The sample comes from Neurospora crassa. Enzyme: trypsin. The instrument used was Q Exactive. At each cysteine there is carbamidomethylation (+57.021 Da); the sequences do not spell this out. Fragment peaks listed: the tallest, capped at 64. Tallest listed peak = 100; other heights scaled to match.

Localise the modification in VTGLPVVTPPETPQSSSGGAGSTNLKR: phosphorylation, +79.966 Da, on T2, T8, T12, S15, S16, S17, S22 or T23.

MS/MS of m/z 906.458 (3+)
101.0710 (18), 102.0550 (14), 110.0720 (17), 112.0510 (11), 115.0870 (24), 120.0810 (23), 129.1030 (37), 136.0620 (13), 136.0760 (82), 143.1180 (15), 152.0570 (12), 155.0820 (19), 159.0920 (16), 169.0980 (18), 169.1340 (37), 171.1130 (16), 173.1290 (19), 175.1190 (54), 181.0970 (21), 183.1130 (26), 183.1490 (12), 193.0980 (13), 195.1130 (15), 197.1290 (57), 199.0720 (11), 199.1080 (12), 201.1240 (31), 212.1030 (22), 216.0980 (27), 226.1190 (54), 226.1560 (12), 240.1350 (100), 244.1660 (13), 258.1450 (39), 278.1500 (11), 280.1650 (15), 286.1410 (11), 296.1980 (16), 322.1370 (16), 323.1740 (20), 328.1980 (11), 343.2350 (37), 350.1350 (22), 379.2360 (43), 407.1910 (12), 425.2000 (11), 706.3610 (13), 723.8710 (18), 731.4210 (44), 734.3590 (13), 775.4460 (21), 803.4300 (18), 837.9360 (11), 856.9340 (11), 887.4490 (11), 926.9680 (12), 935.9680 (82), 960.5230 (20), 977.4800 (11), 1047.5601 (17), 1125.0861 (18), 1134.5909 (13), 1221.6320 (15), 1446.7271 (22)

The site is T8: VTGLPVVT[Phospho]PPETPQSSSGGAGSTNLKR. Looking at y18++ at 887.4490 and y19++ at 935.9680, the match is with T8, not with T12. The evidence from b2 at 201.1240 and b3 at 258.1450 fits T8 and not T2. The modification must be on T8, not on S15, to fit y15++ at 723.8710, y19++ at 935.9680 and y15 at 1446.7271.

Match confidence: 98%
Labelled peaks:
ion	m/z
b3-H2O	240.1350
y19++	935.9680
y1	175.1190
b3	258.1450
b2	201.1240
int(AGS)	216.0980
b2-H2O	183.1130
y15	1446.7271
y7	775.4460
y10	960.5230
a2	173.1290
imm(Q)	101.0710
y15++	723.8710
y23-H3PO4++	1125.0861
y11	1047.5601
int(PVV)	296.1980
y13	1221.6320
imm(E)	102.0550
y12	1134.5909
y19-H2O++	926.9680
y18++	887.4490
y20-H3PO4++	977.4800